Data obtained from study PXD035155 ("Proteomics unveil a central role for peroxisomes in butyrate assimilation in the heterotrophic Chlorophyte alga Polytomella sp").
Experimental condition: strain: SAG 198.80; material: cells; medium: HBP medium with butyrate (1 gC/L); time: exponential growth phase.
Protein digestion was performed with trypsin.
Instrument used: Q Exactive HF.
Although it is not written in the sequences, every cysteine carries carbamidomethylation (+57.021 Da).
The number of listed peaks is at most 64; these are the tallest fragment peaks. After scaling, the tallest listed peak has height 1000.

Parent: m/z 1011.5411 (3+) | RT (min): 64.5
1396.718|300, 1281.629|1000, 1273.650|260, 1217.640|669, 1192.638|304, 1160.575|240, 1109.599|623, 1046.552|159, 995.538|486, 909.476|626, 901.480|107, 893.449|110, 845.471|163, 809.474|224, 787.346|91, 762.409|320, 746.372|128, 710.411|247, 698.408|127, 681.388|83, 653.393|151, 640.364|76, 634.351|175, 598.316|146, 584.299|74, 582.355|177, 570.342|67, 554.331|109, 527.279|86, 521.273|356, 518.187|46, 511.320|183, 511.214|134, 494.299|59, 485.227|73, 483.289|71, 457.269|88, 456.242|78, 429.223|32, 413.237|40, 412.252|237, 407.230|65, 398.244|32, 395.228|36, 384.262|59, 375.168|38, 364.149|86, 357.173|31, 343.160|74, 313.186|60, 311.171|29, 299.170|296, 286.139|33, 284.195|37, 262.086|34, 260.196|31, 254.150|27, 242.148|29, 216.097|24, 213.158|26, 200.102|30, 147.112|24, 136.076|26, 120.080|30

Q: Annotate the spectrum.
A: {"imm F": 120.080, "y1": 147.112, "int(AQ)": 200.102, "int(LV)": 213.158, "int(SQ)": 216.097, "int(QL)": 242.148, "y2": 260.196, "int(NM(+15.99))": 262.086, "int(LVA)": 284.195, "int(VDA)": 286.139, "b3": 299.170, "int(AQL)": 313.186, "int(AGVD)": 343.160, "int(INM(+15.99))": 375.168, "b4-17": 395.228, "y3": 407.230, "b4": 412.252, "int(DAII)": 413.237, "b5-17": 494.299, "b5": 511.320, "y4": 521.273, "b6": 582.355, "y5": 634.351, "b7": 653.393, "b8": 710.411, "y6": 762.409, "b9": 809.474, "y7": 909.476, "b11": 995.538, "y9": 1109.599, "y11-64": 1217.640, "y11": 1281.629}

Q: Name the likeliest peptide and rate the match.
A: {"VAQLVAAGVDAIILDSSQGDSLFQINM(+15.99)IK": "99%"}

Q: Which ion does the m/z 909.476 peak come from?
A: The ion y7 gives the peak at m/z 909.476; it corresponds to the last 7 residues (FQINMIK), charge 1+.

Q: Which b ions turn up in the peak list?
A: b3, b4, b5, b6, b7, b8, b9 and b11.

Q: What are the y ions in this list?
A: y1, y2, y3, y4, y5, y6, y7, y9 and y11.

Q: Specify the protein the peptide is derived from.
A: Inosine-5'-monophosphate dehydrogenase (PPAR00522_LOCUS1861, A0A7S0UKQ8, Polytomella parva), residues 252 to 280.